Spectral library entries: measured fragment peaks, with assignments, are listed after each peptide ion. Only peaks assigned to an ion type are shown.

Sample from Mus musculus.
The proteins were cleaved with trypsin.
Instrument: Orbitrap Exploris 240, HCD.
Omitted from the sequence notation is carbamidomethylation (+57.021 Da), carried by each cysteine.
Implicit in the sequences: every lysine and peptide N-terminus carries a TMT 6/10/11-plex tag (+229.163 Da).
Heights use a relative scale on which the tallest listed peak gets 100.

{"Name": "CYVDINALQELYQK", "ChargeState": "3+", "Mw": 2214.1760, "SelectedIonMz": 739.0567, "mz_values": [136.074, 186.084, 201.120, 228.130, 229.114, 230.110, 230.166, 240.094, 242.146, 258.104, 343.156, 371.186, 376.270, 390.194, 486.315, 487.300, 504.327, 525.261, 553.255, 652.322, 667.387, 767.346, 773.411, 780.468, 852.437, 880.428, 891.495, 909.508, 966.475, 994.469, 1020.544, 1021.543, 1065.505, 1178.588], "intensity_values": [18, 4, 5, 5, 3, 3, 30, 3, 6, 11, 4, 4, 36, 7, 3, 10, 34, 4, 18, 22, 47, 100, 6, 19, 3, 30, 3, 11, 4, 31, 3, 4, 30, 8], "ion": ["imm. Y", "internal NA", "internal DI-28", "internal IN", "internal DI", "internal QE-28", "cleaved tag", "internal QE-18", "internal LQ", "internal QE", "internal DIN", "internal LQE", "y(1)", "b(1)", "y(2)-18", "y(2)-17", "y(2)", "a(2)", "b(2)", "b(3)", "y(3)", "b(4)", "y(11)-18^2", "y(4)", "a(5)", "b(5)", "y(5)-18", "y(5)", "a(6)", "b(6)", "y(6)-17", "y(6)-17 M+1", "b(7)", "b(8)"]}
Confidence: 99%

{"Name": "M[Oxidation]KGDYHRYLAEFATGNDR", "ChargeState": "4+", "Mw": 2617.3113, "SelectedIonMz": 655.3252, "mz_values": [110.070, 112.085, 120.079, 136.074, 175.116, 230.166, 461.202, 562.249, 633.287, 639.325, 639.576, 748.030, 775.371, 780.351, 856.895, 980.427, 1093.508, 1113.028, 1256.568], "intensity_values": [26, 13, 27, 19, 60, 40, 11, 18, 14, 100, 99, 14, 9, 14, 34, 11, 13, 8, 13], "ion": ["imm. H", "imm. R-17", "imm. F", "imm. Y", "y(1)", "cleaved tag", "y(4)", "y(5)", "y(6)", "precursor-64^4", "precursor-64^4 M+1", "y(17)^3", "y(13)^2", "y(7)", "y(14)^2", "y(9)", "y(10)", "y(17)-17^2", "y(11)"]}
Confidence: 99%

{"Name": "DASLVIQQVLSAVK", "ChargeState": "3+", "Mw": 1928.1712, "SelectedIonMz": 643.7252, "mz_values": [230.166, 242.146, 257.120, 376.269, 475.337, 503.257, 546.372, 598.331, 616.339, 633.404, 715.406, 746.484, 828.489, 845.554, 956.545], "intensity_values": [7, 11, 7, 27, 22, 12, 22, 6, 45, 38, 100, 32, 39, 7, 8], "ion": ["cleaved tag", "internal IQ", "internal QQ", "y(1)", "y(2)", "b(3)", "y(3)", "b(4)-18", "b(4)", "y(4)", "b(5)", "y(5)", "b(6)", "y(6)", "b(7)"]}
Confidence: 99%

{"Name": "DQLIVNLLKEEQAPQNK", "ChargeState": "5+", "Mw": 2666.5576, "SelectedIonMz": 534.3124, "mz_values": [169.095, 198.120, 200.136, 214.115, 226.115, 228.131, 230.166, 327.198, 345.192, 349.700, 358.213, 376.270, 445.254, 471.342, 473.248, 473.283, 487.300, 490.311, 558.336, 584.426, 586.331, 600.386, 601.341, 616.341, 618.368, 671.419, 698.393, 698.464, 699.412, 715.418, 729.422, 744.396, 786.454, 798.479, 821.965, 912.520, 914.513], "intensity_values": [3, 4, 11, 14, 11, 5, 31, 5, 10, 12, 24, 16, 8, 7, 66, 4, 8, 45, 21, 3, 100, 5, 18, 9, 21, 5, 5, 5, 49, 56, 7, 9, 8, 10, 2, 11, 3], "ion": ["internal AP", "internal PQ-28", "internal NL-28", "internal VN", "internal PQ", "internal NL", "cleaved tag", "internal IVN", "b(1)", "y(4)-17^2", "y(4)^2", "y(1)", "a(2)", "internal LK", "b(2)", "y(2)-17", "internal KE", "y(2)", "a(3)", "internal LLK", "b(3)", "internal LKE", "y(3)-17", "internal KEE", "y(3)", "a(4)", "y(4)-17", "internal NLLK", "b(4)", "y(4)", "internal LKEE", "internal KEEQ", "y(5)", "b(5)", "y(10)^2", "b(6)", "y(6)"]}
Confidence: 99%

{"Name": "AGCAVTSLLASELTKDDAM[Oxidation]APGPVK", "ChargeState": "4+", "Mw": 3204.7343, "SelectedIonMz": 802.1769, "mz_values": [155.079, 230.166, 286.698, 363.733, 376.270, 475.337, 572.388, 589.287, 629.409, 660.361, 688.351, 726.458, 789.401, 797.498, 820.463, 852.461, 858.420, 876.430, 971.505, 989.512, 1096.069, 1102.596, 1131.591], "intensity_values": [12, 61, 20, 27, 69, 17, 43, 65, 50, 12, 31, 100, 15, 12, 11, 8, 61, 44, 11, 46, 12, 9, 11], "ion": ["internal PG", "cleaved tag", "y(3)^2", "y(5)^2", "y(1)", "y(2)", "y(3)", "b(4)", "y(4)", "a(5)", "b(5)", "y(5)", "b(6)", "y(6)", "y(12)-64^2", "y(12)^2", "b(7)-18", "b(7)", "b(8)-18", "b(8)", "b(17)^2", "b(9)", "b(18)^2"]}
Confidence: 99%

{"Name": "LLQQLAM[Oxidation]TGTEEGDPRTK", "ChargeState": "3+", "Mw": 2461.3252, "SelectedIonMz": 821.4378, "mz_values": [230.167, 315.254, 343.249, 356.730, 357.224, 365.737, 370.202, 376.270, 456.331, 477.316, 556.393, 580.799, 584.386, 616.388, 659.834, 684.449, 712.444, 730.465, 797.531, 800.104, 800.437, 825.526, 896.559, 979.600, 1080.641, 1668.837, 1669.828], "intensity_values": [24, 4, 10, 2, 6, 100, 3, 8, 7, 5, 2, 2, 10, 2, 4, 4, 13, 27, 3, 6, 15, 9, 9, 3, 2, 4, 6], "ion": ["cleaved tag", "a(1)", "b(1)", "y(4)-18^2", "y(4)-17^2", "y(4)^2", "internal LQQ", "y(1)", "b(2)", "y(2)", "a(3)", "y(8)^2", "b(3)", "y(3)-17", "y(10)^2", "a(4)", "b(4)", "y(4)", "a(5)", "precursor-64^3", "precursor-64^3 M+1", "b(5)", "b(6)", "b(7)-64", "b(8)-64", "b(14)-64", "b(14)-64 M+1"]}
Confidence: 99%